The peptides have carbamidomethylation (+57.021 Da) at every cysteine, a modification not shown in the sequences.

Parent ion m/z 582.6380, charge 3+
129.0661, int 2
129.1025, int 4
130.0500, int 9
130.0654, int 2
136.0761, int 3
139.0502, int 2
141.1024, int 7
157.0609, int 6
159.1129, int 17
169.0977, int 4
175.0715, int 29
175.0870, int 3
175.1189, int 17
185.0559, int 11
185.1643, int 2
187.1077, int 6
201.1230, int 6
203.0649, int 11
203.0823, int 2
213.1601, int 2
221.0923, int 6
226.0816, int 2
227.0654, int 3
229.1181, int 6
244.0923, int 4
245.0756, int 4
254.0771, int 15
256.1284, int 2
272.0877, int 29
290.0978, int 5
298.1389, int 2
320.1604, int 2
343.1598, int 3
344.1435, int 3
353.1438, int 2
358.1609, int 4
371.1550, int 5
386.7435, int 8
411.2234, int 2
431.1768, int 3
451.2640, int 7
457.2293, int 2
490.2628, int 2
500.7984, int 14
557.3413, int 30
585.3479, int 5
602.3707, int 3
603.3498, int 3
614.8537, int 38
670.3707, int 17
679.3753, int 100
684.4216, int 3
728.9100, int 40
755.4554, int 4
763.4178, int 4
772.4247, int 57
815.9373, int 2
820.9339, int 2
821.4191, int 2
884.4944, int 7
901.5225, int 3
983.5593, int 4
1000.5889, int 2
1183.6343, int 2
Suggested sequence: DSSVEDIVEAVSALRR 99%
PTMs: none
Formula: C72H124N22O28
Theoretical neutral mass: 1744.8955 Da
Precursor mass error: -1.9 ppm
Matched intensity: 85%
Cleavages seen: 11 of 15
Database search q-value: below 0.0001
Source protein: DUF8083 domain-containing protein (FRAAL0133, Q0RUC8)
Protein's organism: Frankia alni
Observed mass: 1744.892 Da
Residues the ladder does not order: A10-V11, S12-R15
Annotated peaks:
159.1129: int(SV-CO)
169.0977: int(SV-H2O)
175.0715: a2
175.1189: y1
185.0559: b2-H2O
185.1643: int(IV-CO)
187.1077: int(SV)
201.1230: int(VE-CO)
203.0649: b2
213.1601: int(IV)
227.0654: int(ED-H2O)
229.1181: int(VE)
245.0756: int(ED)
272.0877: b3-H2O
290.0978: b3
344.1435: int(VED)
358.1609: int(EDI)
371.1550: b4-H2O
386.7435: y7²⁺
431.1768: int(SVED)
451.2640: y8²⁺
457.2293: int(VEDI)
500.7984: y9²⁺
557.3413: y10²⁺
585.3479: y5-NH3
602.3707: y5
614.8537: y11²⁺
670.3707: y12-H2O²⁺
679.3753: y12²⁺
684.4216: y6-NH3
728.9100: y13²⁺
755.4554: y7-NH3
763.4178: y14-H2O²⁺
772.4247: y14²⁺
815.9373: y15²⁺
884.4944: y8-NH3
901.5225: y8
983.5593: y9-NH3
1000.5889: y9

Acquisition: The sample under study is from Frankia alni ACN14a. Proteomic profiling of the nitrogen-fixing actinobacterium Frankia alni ACN14a to define proteins involved in its molecular dialogue with its actinorhizal plant host. Sample conditions: strain: ACN14a. For digestion, trypsin was used. What were the spectra measured on? Q Exactive.